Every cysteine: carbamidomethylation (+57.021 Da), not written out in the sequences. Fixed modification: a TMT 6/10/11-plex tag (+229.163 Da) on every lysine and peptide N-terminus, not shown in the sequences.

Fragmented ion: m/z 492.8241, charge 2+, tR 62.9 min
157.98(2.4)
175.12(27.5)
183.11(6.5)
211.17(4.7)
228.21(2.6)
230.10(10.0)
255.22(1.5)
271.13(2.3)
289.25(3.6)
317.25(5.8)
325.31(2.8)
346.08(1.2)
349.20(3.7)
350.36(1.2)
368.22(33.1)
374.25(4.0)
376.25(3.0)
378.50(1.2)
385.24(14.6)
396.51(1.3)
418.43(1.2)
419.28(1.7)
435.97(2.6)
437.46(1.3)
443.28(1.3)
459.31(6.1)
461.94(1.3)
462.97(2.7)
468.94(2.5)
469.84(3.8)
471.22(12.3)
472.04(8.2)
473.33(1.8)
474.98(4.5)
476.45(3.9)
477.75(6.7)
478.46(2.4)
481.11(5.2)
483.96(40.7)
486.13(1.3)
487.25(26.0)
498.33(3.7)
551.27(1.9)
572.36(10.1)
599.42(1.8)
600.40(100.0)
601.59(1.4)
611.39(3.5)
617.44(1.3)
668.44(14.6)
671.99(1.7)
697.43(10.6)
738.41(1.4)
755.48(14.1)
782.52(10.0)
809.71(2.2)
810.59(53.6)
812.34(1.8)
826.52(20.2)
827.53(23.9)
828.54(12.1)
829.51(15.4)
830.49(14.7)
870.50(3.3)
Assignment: SGLIPIR
ID confidence: very strong, 99%
Molecular formula: C42[13C]4H82N11[15N]O11 | Share of listed intensity explained: 63% | Bond coverage: 6 of 6 | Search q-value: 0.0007 | Precursor neutral mass: 983.634 Da
Explained peaks:
175.12	y1
385.24	y3
498.33	y4
611.39	y5
668.44	y6
317.25	b1
374.25	b2
487.25	b3
600.40	b4
697.43	b5
810.59	b6
271.13	y2-NH3
368.22	y3-NH3
289.25	a1
459.31	a3
572.36	a4
782.52	a6
483.96	precursor-H2O++
601.59	b4 13C

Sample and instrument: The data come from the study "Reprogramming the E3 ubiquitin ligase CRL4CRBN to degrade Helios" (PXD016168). The sample was sourced from Homo sapiens. Experimental condition: run type: fraction series; strain: Jurkat; material: cells; health: T-cell acute lymphoblastic leukemia cell line; time: 4 hours; tmt channels: vehicle (DMSO) x3, ALV1 1 µM, ALV2 1 µM; fraction: 3. The peptides come from proteins digested with trypsin. Recorded with CID fragmentation (instrument: Orbitrap Fusion Lumos). Low-resolution MS/MS; allow 0.5 m/z on fragment masses.